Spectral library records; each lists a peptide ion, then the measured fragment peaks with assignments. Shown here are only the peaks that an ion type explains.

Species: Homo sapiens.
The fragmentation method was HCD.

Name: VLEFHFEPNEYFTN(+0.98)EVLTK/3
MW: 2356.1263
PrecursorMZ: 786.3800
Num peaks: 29
185.164 58 a2
187.144 9 int. LT-CO
197.128 11 int. LT-H2O
201.123 29 int. EV-CO
212.103 23 int. PN
213.160 26 b2
215.139 18 int. LT
216.097 19 int. NE-CO
229.117 20 int. EV
244.091 9 int. NE
248.160 22 y2
341.145 38 int. EPN
361.243 25 y3
460.312 23 y4
561.243 9 int. EFHF
589.356 35 y5
621.795 19 b10 2+
704.388 64 y6
773.395 25 b6
805.429 100 y7
874.443 7 a7
902.436 91 b7
952.495 62 y8
1113.536 9 b9
1115.557 26 y9
1242.572 73 b10
1244.594 11 y10
1388.613 11 b11-NH3
1405.651 17 b11
Confidence in the match: 0.99

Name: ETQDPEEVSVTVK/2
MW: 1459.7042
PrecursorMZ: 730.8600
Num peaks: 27
129.102 11 y1-H2O
130.087 4 y1-NH3
147.112 25 y1
199.108 3 int. PE-CO
203.102 6 a2
212.103 6 int. TQ-H2O
213.087 21 b2-H2O
227.102 18 int. PE
230.113 6 int. TQ
231.096 3 b2
244.093 31 int. QD
246.181 10 y2
341.146 23 b3-H2O
345.140 5 int. TQD
347.227 18 y3
356.144 18 int. PEE
446.298 10 y4
455.213 13 int. PEEV
456.171 22 b4-H2O
533.332 23 y5
632.398 20 y6
761.440 25 y7
890.477 14 y8
969.523 4 y9-H2O
987.538 100 y9
1102.570 30 y10
1213.590 6 y11-NH3
Confidence in the match: 0.99